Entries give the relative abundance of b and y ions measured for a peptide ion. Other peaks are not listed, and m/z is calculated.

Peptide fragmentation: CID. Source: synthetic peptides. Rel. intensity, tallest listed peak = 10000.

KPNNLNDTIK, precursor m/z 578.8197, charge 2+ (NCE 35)
{226.155, 870} [b2]
{260.197, 830} [y2]
{284.166, 17} [b5^2]
{295.661, 70} [y5^2]
{340.198, 145} [b3]
{341.188, 52} [b6^2]
{361.245, 5112} [y3]
{398.701, 187} [b7^2]
{409.224, 188} [y7^2]
{449.225, 1302} [b8^2]
{454.241, 149} [b4]
{466.246, 195} [y8^2]
{476.271, 520} [y4]
{505.767, 1459} [b9^2]
{514.772, 10000} [y9^2]
{567.325, 638} [b5]
{590.314, 1181} [y5]
{681.368, 565} [b6]
{703.398, 1165} [y6]
{796.395, 7627} [b7]
{817.441, 2303} [y7]
{897.442, 3523} [b8]
{931.484, 4231} [y8]
{1010.527, 7046} [b9]
{1028.537, 8574} [y9]

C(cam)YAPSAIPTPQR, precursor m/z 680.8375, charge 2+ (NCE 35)
{303.178, 153} [y2]
{324.101, 1273} [b2]
{356.211, 204} [y6^2]
{395.138, 5879} [b3]
{400.230, 1292} [y3]
{435.246, 194} [y8^2]
{492.191, 248} [b4]
{501.278, 616} [y4]
{519.291, 1484} [y10^2]
{579.223, 575} [b5]
{598.331, 10000} [y5]
{650.260, 2369} [b6]
{711.415, 1406} [y6]
{763.344, 7261} [b7]
{782.452, 757} [y7]
{860.397, 798} [b8]
{869.484, 210} [y8]
{961.445, 1125} [b9]
{966.537, 8140} [y9]
{1037.574, 1903} [y10]
{1058.498, 193} [b10]
{1186.556, 394} [b11]
{1200.637, 38} [y11]

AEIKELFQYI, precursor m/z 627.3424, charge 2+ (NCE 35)
{201.087, 503} [b2]
{286.158, 139} [b5^2]
{295.165, 5518} [y2]
{314.171, 541} [b3]
{416.234, 66} [b7^2]
{423.224, 1483} [y3]
{442.266, 432} [b4]
{480.263, 2003} [b8^2]
{527.303, 841} [y8^2]
{561.795, 8506} [b9^2]
{570.292, 6670} [y4]
{571.309, 1830} [b5]
{591.824, 18} [y9^2]
{683.376, 296} [y5]
{684.393, 8755} [b6]
{812.419, 737} [y6]
{831.461, 3684} [b7]
{940.514, 895} [y7]
{959.520, 10000} [b8]
{1053.598, 1102} [y8]
{1122.583, 1935} [b9]